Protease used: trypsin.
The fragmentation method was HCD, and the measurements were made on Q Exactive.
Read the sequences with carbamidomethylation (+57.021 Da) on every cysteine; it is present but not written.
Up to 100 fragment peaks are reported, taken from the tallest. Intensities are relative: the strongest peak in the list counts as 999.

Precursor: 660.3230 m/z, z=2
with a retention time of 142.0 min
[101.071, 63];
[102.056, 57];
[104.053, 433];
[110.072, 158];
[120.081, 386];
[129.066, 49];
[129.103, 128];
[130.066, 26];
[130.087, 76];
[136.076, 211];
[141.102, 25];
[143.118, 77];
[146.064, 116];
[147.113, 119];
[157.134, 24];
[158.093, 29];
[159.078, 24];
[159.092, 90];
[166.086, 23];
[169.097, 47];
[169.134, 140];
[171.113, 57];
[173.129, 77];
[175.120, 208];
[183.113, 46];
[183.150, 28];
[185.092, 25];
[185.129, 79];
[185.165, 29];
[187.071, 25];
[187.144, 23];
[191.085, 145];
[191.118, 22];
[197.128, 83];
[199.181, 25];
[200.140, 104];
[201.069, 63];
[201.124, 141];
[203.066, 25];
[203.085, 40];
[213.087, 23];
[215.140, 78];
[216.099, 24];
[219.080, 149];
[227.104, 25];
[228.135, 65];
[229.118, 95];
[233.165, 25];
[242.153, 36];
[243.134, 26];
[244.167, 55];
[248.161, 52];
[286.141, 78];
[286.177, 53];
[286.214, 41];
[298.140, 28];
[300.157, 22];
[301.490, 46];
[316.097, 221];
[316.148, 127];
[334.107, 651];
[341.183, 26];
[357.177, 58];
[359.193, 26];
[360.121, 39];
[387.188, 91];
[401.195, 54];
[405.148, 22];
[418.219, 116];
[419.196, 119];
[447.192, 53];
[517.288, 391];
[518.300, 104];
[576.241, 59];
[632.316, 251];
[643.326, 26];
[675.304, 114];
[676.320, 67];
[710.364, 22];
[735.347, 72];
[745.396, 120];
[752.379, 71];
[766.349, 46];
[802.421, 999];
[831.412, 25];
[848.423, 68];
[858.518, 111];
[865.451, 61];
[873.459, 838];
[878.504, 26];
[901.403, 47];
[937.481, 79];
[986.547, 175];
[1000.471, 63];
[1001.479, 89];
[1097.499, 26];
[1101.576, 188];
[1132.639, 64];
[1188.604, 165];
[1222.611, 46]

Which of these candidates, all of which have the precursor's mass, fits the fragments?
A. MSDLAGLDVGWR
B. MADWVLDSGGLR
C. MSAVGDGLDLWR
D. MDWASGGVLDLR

Select A (MSDLAGLDVGWR). The counts of b and y ions that match are 13 for A, 4 for B, 4 for C and 2 for D.

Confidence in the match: very strong, 99%
Annotation: 101.071 int. AG-28, 104.053 immonium M, 129.066 int. AG, 143.118 int. GL-28, 157.134 int. LA-28, 158.093 y1-17, 159.092 immonium W, 171.113 int. GL, 175.120 y1, 185.129 int. LA, 191.085 a2, 201.069 b2-18, 201.124 int. DL-28, 203.066 int. SD, 219.080 b2, 229.118 int. DL, 242.153 int. LAG, 286.141 int. GLD, 298.140 int. SDL-18, 300.157 int. DLA, 316.097 b3-18, 316.148 int. SDL, 334.107 b3, 357.177 int. DLAG, 387.188 int. SDLA, 401.195 y3-17, 418.219 y3, 419.196 a4, 447.192 b4, 517.288 y4, 632.316 y5, 745.396 y6, 802.421 y7, 873.459 y8, 986.547 y9, 1101.576 y10, 1188.604 y11